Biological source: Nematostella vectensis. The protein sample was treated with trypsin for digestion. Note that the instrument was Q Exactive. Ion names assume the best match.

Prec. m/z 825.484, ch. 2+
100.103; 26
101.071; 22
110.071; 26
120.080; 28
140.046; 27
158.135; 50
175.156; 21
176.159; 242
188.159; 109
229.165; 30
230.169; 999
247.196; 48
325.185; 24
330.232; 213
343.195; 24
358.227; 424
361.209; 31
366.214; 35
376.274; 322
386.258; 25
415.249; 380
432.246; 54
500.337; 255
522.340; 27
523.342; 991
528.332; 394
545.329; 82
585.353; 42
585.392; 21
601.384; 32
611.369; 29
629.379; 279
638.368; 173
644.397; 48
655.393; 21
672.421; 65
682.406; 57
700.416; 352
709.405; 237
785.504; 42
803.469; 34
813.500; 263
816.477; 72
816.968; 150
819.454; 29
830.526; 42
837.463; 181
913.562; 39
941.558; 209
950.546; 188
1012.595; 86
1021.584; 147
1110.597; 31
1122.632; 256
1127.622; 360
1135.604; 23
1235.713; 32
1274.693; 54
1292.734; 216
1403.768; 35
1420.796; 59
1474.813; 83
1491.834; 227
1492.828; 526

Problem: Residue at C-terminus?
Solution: K, lysine.

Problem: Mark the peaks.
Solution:
m/z 376.27: y1+
m/z 523.34: y2+
m/z 638.37: y3+
m/z 709.41: y4+
m/z 837.46: y5+
m/z 950.55: y6+
m/z 1021.58: y7+
m/z 1122.63: y8+
m/z 1235.71: y9+
m/z 1292.73: y10+
m/z 358.23: b1+
m/z 415.25: b2+
m/z 528.33: b3+
m/z 629.38: b4+
m/z 700.42: b5+
m/z 813.50: b6+
m/z 941.56: b7+
m/z 1012.60: b8+
m/z 1127.62: b9+
m/z 1274.69: b10+
m/z 819.45: y5-H2O+
m/z 611.37: b4-H2O+
m/z 682.41: b5-H2O+
m/z 1110.60: b9-NH3+
m/z 330.23: a1+
m/z 500.34: a3+
m/z 601.38: a4+
m/z 672.42: a5+
m/z 785.50: a6+
m/z 913.56: a7+
m/z 816.48: precursor-H2O++
m/z 816.97: precursor-NH3++
m/z 343.20: int GITA
m/z 101.07: immonium Q
m/z 120.08: immonium F
m/z 230.17: cleaved tag

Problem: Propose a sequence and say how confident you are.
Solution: (tmt)-QGITALQADFK(tmt)
How sure: very strong, 99%
Runners-up: n/a

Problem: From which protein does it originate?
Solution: polyribonucleotide nucleotidyltransferase (NEMVEDRAFT_v1g30443, A7RP27), residues 503 to 513.

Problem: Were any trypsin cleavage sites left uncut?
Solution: No.